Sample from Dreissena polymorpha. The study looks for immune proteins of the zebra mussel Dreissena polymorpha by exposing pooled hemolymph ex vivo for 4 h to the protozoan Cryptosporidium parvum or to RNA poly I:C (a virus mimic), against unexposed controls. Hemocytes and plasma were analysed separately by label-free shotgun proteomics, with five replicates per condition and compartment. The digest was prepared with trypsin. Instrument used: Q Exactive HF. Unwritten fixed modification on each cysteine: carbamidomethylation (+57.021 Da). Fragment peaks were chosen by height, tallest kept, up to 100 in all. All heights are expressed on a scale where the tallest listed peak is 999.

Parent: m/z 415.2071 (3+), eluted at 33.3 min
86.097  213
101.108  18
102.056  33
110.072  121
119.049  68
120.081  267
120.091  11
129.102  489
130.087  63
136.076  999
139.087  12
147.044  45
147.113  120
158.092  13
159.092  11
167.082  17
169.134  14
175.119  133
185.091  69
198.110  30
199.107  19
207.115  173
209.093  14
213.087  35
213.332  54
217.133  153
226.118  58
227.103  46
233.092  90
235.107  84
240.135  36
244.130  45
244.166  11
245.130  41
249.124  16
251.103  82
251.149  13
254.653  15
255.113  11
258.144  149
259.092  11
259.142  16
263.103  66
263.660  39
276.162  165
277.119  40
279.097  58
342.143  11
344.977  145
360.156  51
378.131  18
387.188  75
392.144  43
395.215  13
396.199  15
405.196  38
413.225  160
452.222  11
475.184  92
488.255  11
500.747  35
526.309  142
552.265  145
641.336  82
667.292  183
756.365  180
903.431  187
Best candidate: KDPFDDIHTR - 99%
PTMs: none
Calculated mass: 1242.5993 Da
Precursor mass error: +0.1 ppm
Matched intensity: 40%
Bond coverage: 8 of 9
Source protein: Phosphoglucomutase (DPMN_117174, A0A9D4KQ52)
Position in protein: 204-213
Species: Dreissena polymorpha
Precursor neutral mass: 1242.599 Da
Order not fixed by the main ion series: K1-D2
Peak labels: {"imm. L/I": 86.097, "a1": 101.108, "imm. H": 110.072, "imm. F": 120.081, "y1-17": 158.092, "y1": 175.119, "y3-18(2+)": 198.110, "y3(2+)": 207.115, "b2-18": 226.118, "b2-17": 227.103, "b2": 244.130, "y4-18(2+)": 254.653, "y2-17": 259.142, "y4(2+)": 263.660, "y2": 276.162, "int. DPF": 360.156, "int. FDD": 378.131, "y3-18": 395.215, "y3-17": 396.199, "y3": 413.225, "y7(2+)": 452.222, "int. DPFD": 475.184, "b4": 488.255, "y8(2+)": 500.747, "y4": 526.309, "y5": 641.336, "y6": 756.365, "y7": 903.431}